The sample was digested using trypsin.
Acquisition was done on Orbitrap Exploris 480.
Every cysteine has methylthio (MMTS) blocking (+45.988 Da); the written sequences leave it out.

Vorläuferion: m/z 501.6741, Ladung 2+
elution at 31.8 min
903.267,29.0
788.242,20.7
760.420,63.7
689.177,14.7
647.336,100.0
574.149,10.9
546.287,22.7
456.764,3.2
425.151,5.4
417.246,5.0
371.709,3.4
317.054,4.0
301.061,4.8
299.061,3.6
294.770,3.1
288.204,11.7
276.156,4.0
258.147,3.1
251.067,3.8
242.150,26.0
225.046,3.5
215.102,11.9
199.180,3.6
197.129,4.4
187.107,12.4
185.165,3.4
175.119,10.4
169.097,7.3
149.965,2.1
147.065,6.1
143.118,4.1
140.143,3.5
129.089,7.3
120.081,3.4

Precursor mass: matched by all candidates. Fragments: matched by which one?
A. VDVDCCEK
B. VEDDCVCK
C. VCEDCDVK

(A)

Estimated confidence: firm
Assignments:
ion	m/z
y7	903.267
y6	788.242
y5	689.177
a2	187.107
b2	215.102
y4	574.149
y3	425.151
y2	276.156
y2-H2O	258.147